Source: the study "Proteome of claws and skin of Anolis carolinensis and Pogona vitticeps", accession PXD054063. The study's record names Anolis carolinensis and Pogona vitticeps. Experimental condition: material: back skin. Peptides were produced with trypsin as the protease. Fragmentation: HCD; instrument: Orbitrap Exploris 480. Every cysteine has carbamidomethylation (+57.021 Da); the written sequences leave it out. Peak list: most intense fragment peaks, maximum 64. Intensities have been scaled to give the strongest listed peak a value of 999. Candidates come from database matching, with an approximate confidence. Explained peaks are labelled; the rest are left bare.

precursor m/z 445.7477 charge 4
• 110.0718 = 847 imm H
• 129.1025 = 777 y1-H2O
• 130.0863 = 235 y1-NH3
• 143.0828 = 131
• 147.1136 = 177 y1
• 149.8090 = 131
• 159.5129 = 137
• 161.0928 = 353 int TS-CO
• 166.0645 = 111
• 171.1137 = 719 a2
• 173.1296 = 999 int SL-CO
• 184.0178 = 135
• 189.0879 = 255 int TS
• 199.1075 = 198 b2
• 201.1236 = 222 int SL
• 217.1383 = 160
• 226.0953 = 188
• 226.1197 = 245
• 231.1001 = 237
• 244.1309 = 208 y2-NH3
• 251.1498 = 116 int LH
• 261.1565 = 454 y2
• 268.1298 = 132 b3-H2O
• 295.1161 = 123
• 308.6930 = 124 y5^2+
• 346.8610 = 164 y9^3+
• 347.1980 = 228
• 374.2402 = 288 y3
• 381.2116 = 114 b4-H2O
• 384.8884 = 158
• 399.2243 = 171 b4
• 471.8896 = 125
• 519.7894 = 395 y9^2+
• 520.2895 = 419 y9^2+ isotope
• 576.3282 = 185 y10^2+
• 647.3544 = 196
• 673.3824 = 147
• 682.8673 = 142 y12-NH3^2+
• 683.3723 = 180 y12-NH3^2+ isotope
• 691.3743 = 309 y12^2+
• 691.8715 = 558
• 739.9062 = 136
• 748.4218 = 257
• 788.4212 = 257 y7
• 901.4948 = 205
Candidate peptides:
1. PTSLTELHLDGNKINK: high, 99%
Modified residues: none
Elemental formula: C77H130N22O26
Mass error: +5.1 ppm
Cleavages seen: 9 of 15
Species: Pogona vitticeps